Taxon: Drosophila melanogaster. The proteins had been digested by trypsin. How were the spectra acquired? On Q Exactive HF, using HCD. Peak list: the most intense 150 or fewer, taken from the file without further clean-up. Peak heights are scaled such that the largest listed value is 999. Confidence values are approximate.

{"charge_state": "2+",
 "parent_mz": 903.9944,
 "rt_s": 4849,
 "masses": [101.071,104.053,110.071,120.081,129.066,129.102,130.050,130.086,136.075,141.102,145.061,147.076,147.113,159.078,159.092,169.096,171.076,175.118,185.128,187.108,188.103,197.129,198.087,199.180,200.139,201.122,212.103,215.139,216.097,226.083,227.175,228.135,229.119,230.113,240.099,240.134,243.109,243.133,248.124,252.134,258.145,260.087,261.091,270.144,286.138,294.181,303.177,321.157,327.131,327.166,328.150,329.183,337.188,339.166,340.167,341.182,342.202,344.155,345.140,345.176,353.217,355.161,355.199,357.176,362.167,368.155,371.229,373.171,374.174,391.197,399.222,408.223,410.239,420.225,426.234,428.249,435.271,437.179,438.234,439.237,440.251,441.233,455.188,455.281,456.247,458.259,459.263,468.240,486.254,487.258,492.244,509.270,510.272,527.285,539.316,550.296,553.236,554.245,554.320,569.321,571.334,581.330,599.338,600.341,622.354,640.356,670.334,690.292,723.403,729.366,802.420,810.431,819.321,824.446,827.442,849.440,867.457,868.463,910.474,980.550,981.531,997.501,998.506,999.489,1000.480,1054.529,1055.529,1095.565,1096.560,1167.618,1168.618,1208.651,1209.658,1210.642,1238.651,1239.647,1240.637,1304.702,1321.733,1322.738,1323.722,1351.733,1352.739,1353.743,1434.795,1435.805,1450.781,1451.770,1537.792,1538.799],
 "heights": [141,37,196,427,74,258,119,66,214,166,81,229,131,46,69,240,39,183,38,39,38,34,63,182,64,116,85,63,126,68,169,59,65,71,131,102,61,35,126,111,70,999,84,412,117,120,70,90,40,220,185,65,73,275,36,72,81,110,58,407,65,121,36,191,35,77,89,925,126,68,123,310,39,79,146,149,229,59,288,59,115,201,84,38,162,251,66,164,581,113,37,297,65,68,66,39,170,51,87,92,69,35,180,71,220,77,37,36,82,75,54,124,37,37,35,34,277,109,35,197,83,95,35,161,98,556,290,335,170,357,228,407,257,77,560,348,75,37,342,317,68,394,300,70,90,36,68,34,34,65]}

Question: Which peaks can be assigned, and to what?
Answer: 120.081 -> imm. F, 129.102 -> y1-H2O, 130.086 -> y1-NH3, 145.061 -> b2, 147.113 -> y1, 240.134 -> int(LGS-H2O), 258.145 -> int(LGS), 260.087 -> b3, 261.091 -> b3 isotope, 286.138 -> int(GDL), 294.181 -> y2, 329.183 -> int(LTN), 342.202 -> int(DLI), 345.176 -> a4, 355.161 -> b4-H2O, 373.171 -> b4, 374.174 -> b4 isotope, 391.197 -> y3-NH3, 399.222 -> int(GDLI), 408.223 -> y3, 458.259 -> a5, 459.263 -> a5 isotope, 468.240 -> b5-H2O, 486.254 -> b5, 487.258 -> b5 isotope, 492.244 -> y4-NH3, 509.270 -> y4, 510.272 -> y4 isotope, 581.330 -> b6-H2O, 599.338 -> b6, 600.341 -> b6 isotope, 622.354 -> y5, 723.403 -> y6, 810.431 -> y7, 827.442 -> b8, 849.440 -> y8-H2O, 867.457 -> y8, 868.463 -> y8 isotope, 1095.565 -> y10, 1096.560 -> y10 isotope, 1167.618 -> b12-H2O, 1168.618 -> b12-H2O isotope, 1208.651 -> y11, 1209.658 -> y11 isotope, 1304.702 -> y12-NH3, 1321.733 -> y12, 1322.738 -> y12 isotope

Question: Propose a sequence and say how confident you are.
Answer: SGDLIIIDLGSTLTNFK, 99%

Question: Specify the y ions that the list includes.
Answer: y1, y2, y3, y4, y5, y6, y7, y8, y10, y11 and y12.

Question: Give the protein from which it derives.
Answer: Vitellogenin-3 (Yp3, P06607), residues 192 to 208 (shared; other genes: 1).

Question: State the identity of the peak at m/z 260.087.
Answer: What appears at m/z 260.087 is b3, namely the first 3 residues (SGD), charge 1+.